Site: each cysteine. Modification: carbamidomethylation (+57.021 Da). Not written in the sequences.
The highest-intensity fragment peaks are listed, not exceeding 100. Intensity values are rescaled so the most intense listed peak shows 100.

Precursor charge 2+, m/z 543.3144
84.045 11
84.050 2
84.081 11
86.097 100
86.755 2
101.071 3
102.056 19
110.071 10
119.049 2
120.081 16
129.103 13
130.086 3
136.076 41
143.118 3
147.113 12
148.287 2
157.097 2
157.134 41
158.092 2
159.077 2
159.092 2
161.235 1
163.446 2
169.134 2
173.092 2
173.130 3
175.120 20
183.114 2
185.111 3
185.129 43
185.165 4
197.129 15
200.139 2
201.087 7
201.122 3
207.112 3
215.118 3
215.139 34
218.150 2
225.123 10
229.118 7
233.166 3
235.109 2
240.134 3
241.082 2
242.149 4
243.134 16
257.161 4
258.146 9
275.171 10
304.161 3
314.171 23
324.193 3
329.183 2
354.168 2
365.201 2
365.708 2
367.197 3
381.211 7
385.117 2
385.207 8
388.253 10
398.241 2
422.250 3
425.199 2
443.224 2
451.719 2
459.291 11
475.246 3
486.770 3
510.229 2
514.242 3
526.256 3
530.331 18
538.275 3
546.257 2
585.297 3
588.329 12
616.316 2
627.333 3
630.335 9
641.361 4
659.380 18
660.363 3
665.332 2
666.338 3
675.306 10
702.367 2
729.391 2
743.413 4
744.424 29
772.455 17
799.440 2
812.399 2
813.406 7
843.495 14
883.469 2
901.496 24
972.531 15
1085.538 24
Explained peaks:
ion	m/z
y1 +K	147.113
y2 +Q	275.171
y3 +I	388.253
y4 +A	459.291
y9	972.531
y9^2	486.770
b2 +LS	201.122
b4 +PS	385.207
b6 +EL	627.333
y1-H2O	129.103
y1-NH3	130.086
y2-H2O	257.161
y2-NH3	258.146
b2-H2O	183.114
b4-H2O	367.197
a2	173.130
int ELA	314.171
E-H2O immonium	84.045
K-NH3 immonium	84.081
L/I immonium	86.097
Q immonium	101.071
E immonium	102.056
ID: LSPSELAIQK - 0.98
Monoisotopic mass: 1084.6128 Da
Error: +1.3 ppm
Cleavages seen: 7 of 9
Protein: Uncharacterized protein (SMACR_07457, A0A8S8ZH71)
Protein positions: 111-120
Neutral mass: 1084.614 Da
Apparently also in the isolation window: ELVGVLQEAK, charge 2, m/z 543.31; its peaks: y2 218.150, b2 243.134, y4 475.246, y5 588.329, y7 744.424, y8 843.495

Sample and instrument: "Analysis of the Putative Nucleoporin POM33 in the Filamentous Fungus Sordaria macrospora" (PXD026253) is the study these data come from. Material from Sordaria macrospora was analysed. Experimental condition: material: mycelium; medium: biomalt maize medium (BMM), liquid; time: 3 days growth; extract: anti-TagRFP-T pulldown, in-gel tryptic digest. The proteins underwent trypsin digestion. Note that the instrument was Q Exactive HF. Where isotope peaks gave a fragment's charge, it was converted to its singly charged m/z.